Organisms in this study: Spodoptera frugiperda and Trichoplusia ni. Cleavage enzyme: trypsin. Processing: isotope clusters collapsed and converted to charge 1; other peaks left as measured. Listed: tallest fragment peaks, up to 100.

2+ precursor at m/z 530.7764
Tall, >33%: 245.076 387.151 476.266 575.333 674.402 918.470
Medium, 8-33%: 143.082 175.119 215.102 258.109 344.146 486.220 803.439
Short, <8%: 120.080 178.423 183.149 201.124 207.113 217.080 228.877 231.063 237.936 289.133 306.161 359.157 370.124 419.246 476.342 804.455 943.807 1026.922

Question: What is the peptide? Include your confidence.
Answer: [Carbamyl]-VDEVVGIMR (prob. 0.85); something unlisted (prob. 0.15)

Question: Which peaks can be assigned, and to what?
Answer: 175.12 -> y1+ | 306.16 -> y2+ | 419.25 -> y3+ | 476.27 -> y4+ | 575.33 -> y5+ | 674.40 -> y6+ | 803.44 -> y7+ | 918.47 -> y8+ | 143.08 -> b1+ | 258.11 -> b2+ | 387.15 -> b3+ | 486.22 -> b4+ | 289.13 -> y2-NH3+ | 359.16 -> a3+ | 217.08 -> int(DE-CO) | 245.08 -> int(DE) | 344.15 -> int(DEV)

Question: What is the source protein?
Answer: SFRICE_004565 (LOC118263693, A0A2H1V2N6, Spodoptera frugiperda), residues 24 to 32; number of other genes with the same peptide: 1.

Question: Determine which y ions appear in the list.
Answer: y1, y2, y3, y4, y5, y6, y7 and y8.

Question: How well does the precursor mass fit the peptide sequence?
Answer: The theoretical value, m/z 530.7764, yields a relative error of 0.0 ppm.